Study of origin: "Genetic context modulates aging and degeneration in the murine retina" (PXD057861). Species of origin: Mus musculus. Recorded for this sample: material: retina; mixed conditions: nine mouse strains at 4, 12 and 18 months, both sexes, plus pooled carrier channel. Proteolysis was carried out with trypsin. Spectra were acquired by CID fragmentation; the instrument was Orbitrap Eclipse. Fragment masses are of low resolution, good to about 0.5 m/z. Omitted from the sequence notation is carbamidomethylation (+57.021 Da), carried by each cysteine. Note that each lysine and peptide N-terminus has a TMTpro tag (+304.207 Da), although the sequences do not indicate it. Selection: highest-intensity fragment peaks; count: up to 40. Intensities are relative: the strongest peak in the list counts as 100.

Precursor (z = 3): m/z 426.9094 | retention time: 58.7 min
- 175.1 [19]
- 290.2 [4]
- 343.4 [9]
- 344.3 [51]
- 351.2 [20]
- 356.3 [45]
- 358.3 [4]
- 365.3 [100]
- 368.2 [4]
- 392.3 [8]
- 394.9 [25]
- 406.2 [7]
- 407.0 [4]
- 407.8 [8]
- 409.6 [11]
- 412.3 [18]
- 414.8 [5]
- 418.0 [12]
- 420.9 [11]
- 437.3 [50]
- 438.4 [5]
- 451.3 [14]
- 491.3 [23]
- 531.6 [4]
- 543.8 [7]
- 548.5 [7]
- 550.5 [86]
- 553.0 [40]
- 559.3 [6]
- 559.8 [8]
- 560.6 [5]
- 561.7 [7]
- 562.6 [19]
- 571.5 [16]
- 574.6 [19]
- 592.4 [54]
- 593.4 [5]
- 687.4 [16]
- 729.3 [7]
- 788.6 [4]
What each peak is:
175.1 → y1
290.2 → y2
344.3 → y5(2+)
356.3 → b4-H2O(2+)
365.3 → b4(2+)
392.3 → b1
394.9 → y6(2+)
420.9 → parent-H2O(3+)
437.3 → y3
438.4 → y3+i
491.3 → b2
543.8 → b7-H2O(2+)
550.5 → y4
553.0 → b7(2+)
592.4 → b3
593.4 → b3+i
687.4 → y5
788.6 → y6
ID: SVTHLFDR - secure, 99%
Modifications: only the fixed ones | Molecular formula: C51[13C]7H92N14[15N]2O16 | Mass error: +0.9 ppm | Order taken from the database: none